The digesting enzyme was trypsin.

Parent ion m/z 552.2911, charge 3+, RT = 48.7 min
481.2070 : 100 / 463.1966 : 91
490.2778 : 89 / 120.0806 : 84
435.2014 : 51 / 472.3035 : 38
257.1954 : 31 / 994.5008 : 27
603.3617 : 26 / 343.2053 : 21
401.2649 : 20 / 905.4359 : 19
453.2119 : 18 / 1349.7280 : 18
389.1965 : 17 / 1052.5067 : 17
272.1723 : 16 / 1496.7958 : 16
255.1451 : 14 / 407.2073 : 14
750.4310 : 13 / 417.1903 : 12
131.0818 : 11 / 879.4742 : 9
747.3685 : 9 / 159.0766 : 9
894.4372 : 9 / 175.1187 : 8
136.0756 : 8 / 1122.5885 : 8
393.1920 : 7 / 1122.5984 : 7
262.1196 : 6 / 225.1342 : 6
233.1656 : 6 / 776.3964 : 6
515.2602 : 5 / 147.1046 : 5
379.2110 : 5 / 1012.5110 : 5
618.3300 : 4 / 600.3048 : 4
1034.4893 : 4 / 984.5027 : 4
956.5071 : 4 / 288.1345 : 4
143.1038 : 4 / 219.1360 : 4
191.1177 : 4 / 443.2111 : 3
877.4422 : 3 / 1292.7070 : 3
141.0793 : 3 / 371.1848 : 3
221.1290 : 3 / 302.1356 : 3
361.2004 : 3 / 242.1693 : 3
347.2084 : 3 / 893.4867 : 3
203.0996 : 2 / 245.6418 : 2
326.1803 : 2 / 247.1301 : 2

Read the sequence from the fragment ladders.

Since the precursor at m/z 552.2911 has charge 3+, its neutral mass is 1653.851 Da.

The y series is read from the C-terminus and starts from water plus a proton (19.018):
y1 175.1187: +156.1009 = R
y2 272.1723: +97.0536 = P
y3 343.2053: +71.0330 = A
y4 490.2778: +147.0725 = F
y5 603.3617: +113.0839 = L/I
y6 750.4310: +147.0693 = F
y7 879.4742: +129.0432 = E
y8 994.5008: +115.0266 = D
y9 1122.5984: +128.0976 = K
y11 1292.7070: +170.1086 = a gap that fits A + V, or G + L/I (order open)
y12 1349.7280: +57.0210 = G
y13 1496.7958: +147.0678 = F
Remainder from the last y ion to MH+: 158.06 = a gap that fits A + S, or G + T (order open)

Reading the b ions from the N-terminus, with a proton (1.007) as the start:
b2 159.0766: +158.0693 = a gap that fits A + S, or G + T (order open)
b? 776.3964: +617.3198 = residues not identified by this step
b? 905.4359: +129.0395 = E
b? 1052.5067: +147.0708 = F

Result: {158.0693}FG{170.1086}KDEFLFAPR, incomplete where a mass is shown. Leu and Ile weigh the same, so both are written L.

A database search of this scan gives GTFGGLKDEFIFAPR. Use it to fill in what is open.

GT weighs 158.069, for the gap of 158.0693.
GL weighs 170.106, for the gap of 170.1086.
The peptide's calculated mass is 1653.851 Da.

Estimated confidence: very high, 99%
Fragment matches: 120.0806 (immonium F), 131.0818 (a2), 159.0766 (b2), 175.1187 (y1), 245.6418 (y4(2+)), 255.1451 (y2-17), 262.1196 (internal-FGG), 272.1723 (y2), 288.1345 (b3-18), 326.1803 (y3-17), 343.2053 (y3), 490.2778 (y4), 515.2602 (b6-18), 603.3617 (y5), 750.4310 (y6), 776.3964 (b8), 877.4422 (a9), 879.4742 (y7), 905.4359 (b9), 994.5008 (y8), 1034.4893 (b10-18), 1052.5067 (b10), 1122.5984 (y9), 1292.7070 (y11), 1349.7280 (y12), 1496.7958 (y13)